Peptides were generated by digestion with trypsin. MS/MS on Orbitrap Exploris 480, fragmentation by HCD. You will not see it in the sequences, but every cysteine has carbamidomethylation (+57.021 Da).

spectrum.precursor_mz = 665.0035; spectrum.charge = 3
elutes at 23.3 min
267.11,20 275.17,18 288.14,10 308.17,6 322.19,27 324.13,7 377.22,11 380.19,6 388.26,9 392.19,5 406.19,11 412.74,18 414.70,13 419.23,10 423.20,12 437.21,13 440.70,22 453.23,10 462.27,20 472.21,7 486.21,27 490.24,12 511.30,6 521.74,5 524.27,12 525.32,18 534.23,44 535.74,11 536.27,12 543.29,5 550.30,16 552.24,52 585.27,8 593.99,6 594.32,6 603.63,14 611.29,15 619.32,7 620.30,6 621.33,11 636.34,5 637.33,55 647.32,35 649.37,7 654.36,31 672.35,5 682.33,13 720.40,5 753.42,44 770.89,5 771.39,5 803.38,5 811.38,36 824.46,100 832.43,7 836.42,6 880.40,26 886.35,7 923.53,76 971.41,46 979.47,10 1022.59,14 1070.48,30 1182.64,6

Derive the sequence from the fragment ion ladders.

Precursor m/z 665.0035 at 3+ works out to 1991.989 Da neutral mass.

The y series goes from the C-terminus, and its starting value is water plus a proton (19.018):
y ion 275.17: +256.15 = perhaps K + Q (order unknown)
y ion 388.26: +113.09 = L/I
y ion 525.32: +137.06 = H
y ion 654.36: +129.04 = E
y ion 753.42: +99.06 = V
y ion 824.46: +71.04 = A
y ion 923.53: +99.07 = V
y ion 1022.59: +99.06 = V
y ion 1182.64: +160.05 = C(+57.02)
Step from the final y ion to the whole peptide (MH+): 810.36 = an open gap

The b-ion series, read from the N-terminus, with a start of 1.007 (one proton):
b ion 322.19: +321.18 = an open gap
b ion 453.23: +131.04 = M
b ion 524.27: +71.04 = A
b ion 611.29: +87.02 = S
b ion 682.33: +71.04 = A
b ion 811.38: +129.05 = E
b ion 971.41: +160.03 = C(+57.02)
b ion 1070.48: +99.07 = V

Sequence with mass gaps: [gap 321.18]MASAECVVAVEHL[gap 256.15]. L = Leu or Ile.

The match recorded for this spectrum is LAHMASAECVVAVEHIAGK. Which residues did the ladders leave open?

Gap 321.18 -> LAH (321.180)
Gap 256.15 -> AGK (256.154)
The peptide's calculated mass is 1991.992 Da.

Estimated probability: 0.99
Identified fragments:
internal-EH: 267.11
y3+: 275.17
b3+: 322.19
y7++: 377.22
internal-EHI: 380.19
y4+: 388.26
b8++: 406.19
y8++: 412.74
internal-AVEH: 437.21
b4+: 453.23
y9++: 462.27
b9++: 486.21
b5+: 524.27
y5+: 525.32
b10++: 535.74
b11++: 585.27
y17+++: 603.63
b6+: 611.29
y6-H2O+: 636.34
y6-NH3+: 637.33
y6+: 654.36
b7+: 682.33
y7+: 753.42
y15++: 770.89
y15++ isotope: 771.39
b15++: 803.38
b8+: 811.38
y8+: 824.46
y16++: 836.42
y9+: 923.53
b9+: 971.41
y10+: 1022.59
b10+: 1070.48
y11+: 1182.64